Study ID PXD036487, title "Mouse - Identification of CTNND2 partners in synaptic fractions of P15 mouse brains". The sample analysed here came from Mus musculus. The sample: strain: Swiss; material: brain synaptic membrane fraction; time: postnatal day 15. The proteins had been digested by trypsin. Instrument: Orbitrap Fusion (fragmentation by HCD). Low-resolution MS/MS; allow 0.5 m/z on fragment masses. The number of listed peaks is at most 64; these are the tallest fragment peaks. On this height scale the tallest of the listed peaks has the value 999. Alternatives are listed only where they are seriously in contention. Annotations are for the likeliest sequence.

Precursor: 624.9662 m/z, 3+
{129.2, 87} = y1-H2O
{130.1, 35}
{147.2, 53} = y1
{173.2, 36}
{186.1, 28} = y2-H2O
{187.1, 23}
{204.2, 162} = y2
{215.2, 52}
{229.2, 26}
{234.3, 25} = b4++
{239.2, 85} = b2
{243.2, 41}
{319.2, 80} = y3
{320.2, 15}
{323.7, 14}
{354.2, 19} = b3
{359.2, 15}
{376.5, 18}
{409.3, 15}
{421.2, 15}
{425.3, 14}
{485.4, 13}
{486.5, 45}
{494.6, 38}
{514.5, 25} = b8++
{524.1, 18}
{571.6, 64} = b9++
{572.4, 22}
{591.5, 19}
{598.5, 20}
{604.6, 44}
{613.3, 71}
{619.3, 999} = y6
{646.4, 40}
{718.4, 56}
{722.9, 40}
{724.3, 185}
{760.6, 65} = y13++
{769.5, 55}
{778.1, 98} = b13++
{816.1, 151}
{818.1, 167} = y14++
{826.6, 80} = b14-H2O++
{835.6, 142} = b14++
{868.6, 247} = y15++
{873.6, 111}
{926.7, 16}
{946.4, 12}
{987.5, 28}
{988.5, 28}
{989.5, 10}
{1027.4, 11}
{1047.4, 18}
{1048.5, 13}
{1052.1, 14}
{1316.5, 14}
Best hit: HTDLERQFNINADDGK
ID confidence: 99%
Modifications: none
Chemical formula: C78H121N25O29
Theoretical neutral mass: 1871.8762 Da
Matched intensity: 63%
Backbone bonds with an ion: 10 of 15
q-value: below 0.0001
Source protein: Cadherin-8 (Cdh8, P97291)
Location: 432-447
Taxon: Mus musculus
Residues whose order the peaks leave open: E5-F8, N11-D13